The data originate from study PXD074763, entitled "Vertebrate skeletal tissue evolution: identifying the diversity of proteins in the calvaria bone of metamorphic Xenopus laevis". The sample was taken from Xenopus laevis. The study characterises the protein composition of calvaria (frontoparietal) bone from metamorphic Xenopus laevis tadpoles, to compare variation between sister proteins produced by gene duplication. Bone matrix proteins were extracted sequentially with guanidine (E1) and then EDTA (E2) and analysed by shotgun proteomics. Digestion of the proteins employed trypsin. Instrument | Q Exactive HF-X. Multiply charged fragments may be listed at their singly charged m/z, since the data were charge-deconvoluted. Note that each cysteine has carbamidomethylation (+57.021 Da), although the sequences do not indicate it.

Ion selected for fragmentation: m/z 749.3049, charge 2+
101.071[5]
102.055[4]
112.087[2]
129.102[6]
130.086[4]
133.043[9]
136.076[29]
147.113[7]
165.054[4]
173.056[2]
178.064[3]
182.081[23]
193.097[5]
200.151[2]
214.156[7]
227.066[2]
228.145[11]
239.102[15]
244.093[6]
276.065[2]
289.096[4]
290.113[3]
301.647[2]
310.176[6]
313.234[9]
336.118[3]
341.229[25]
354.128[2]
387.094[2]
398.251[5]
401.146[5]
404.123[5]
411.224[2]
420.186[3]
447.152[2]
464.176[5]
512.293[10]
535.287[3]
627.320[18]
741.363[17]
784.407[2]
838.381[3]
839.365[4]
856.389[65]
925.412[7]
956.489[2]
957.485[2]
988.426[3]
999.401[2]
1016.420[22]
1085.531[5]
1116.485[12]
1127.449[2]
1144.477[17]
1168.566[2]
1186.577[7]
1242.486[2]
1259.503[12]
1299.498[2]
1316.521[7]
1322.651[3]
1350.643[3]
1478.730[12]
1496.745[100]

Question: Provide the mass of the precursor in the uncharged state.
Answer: With 1.00728 as the proton mass, (m/z − 1.00728) × 2 = 1496.595 Da.

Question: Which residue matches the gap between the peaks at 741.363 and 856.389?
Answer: The separation is 115.026, consistent with aspartate (D) at residue mass 115.027.

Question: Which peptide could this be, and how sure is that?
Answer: RAIGNDNDCQDGY (confidence 0.99)

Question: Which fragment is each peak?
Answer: 182.081 = y1; 239.102 = y2; 354.128 = y3; 228.145 = b2; 341.229 = b3; 398.251 = b4; 512.293 = b5; 627.320 = b6; 741.363 = b7; 856.389 = b8; 1016.420 = b9; 1144.477 = b10; 1259.503 = b11; 1316.521 = b12; 336.118 = y3-H2O; 464.176 = y4-H2O; 838.381 = b8-H2O; 839.365 = b8-NH3; 420.186 = b8-NH3^2; 999.401 = b9-NH3; 1127.449 = b10-NH3; 1242.486 = b11-NH3; 1299.498 = b12-NH3; 200.151 = a2; 313.234 = a3; 988.426 = a9; 1116.485 = a10; 173.056 = internal DG; 244.093 = internal QD; 276.065 = internal DC; 289.096 = internal CQ; 404.123 = internal DCQ; 101.071 = Imm-Q; 112.087 = Imm-R-NH3; 133.043 = Imm-C(cam); 136.076 = Imm-Y

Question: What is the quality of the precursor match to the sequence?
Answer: Taking 749.3048 as the calculated m/z, the error equals +0.2 ppm.

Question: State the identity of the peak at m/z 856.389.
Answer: The m/z 856.389 peak is b8, meaning the first 8 residues (RAIGNDND), charge 1+.

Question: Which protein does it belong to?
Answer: Dentin matrix acidic phosphoprotein 1 (LOC108706126, A0A8J0UA39), residues 715 to 727 (not unique: other genes encoding it, 2).

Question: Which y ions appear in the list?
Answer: y1, y2 and y3.